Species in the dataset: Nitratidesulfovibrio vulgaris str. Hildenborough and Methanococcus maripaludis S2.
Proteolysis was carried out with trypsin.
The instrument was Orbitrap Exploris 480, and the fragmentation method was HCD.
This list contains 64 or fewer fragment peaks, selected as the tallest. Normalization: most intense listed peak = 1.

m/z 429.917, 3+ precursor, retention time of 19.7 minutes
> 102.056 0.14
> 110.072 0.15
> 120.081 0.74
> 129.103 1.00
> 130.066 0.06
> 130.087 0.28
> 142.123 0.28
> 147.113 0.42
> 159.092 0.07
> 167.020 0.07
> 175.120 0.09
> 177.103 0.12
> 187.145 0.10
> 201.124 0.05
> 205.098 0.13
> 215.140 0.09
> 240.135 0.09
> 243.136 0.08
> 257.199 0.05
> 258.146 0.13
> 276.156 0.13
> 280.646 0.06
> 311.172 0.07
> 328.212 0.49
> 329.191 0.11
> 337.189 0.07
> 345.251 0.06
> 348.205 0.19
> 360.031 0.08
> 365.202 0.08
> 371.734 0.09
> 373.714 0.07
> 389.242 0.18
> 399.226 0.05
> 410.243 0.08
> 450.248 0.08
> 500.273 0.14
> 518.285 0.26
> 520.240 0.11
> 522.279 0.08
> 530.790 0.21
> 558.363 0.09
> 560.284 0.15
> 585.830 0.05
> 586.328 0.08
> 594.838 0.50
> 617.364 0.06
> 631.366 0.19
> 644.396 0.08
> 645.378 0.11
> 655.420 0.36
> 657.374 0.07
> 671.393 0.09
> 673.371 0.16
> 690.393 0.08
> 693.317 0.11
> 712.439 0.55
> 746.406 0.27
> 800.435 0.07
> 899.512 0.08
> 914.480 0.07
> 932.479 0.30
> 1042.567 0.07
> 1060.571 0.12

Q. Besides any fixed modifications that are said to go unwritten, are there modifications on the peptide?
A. Negative.

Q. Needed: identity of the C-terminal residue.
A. Lysine (K)

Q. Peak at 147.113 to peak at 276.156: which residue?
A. The spacing comes out at 129.043. That corresponds to glutamate (E), residue mass 129.043.

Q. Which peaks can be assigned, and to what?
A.
* 147.113 = y1 +K
* 276.156 = y2 +E
* 389.242 = y3 +L
* 518.285 = y4 +E
* 631.366 = y5 +L
* 932.479 = y7 +WD
* 1060.571 = y8 +K
* 530.790 = y8²⁺
* 594.838 = y9²⁺ +K
* 657.374 = b5
* 329.191 = b5²⁺
* 899.512 = b7 +LE
* 129.103 = y1-H2O
* 130.087 = y1-NH3
* 258.146 = y2-H2O
* 130.066 = y2-NH3²⁺
* 500.273 = y4-H2O
* 1042.567 = y8-H2O
* 522.279 = y8-NH3²⁺
* 585.830 = y9-H2O²⁺
* 586.328 = y9-NH3²⁺
* 102.056 = imm. E
* 159.092 = imm. W

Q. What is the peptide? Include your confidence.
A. VKKWDLELEK, almost certain, 99%
Probable co-eluting peptide: FGPNVVVK (2+), giving b2 205.098, y3 345.251, y5 558.363, y6 655.420, y7 712.439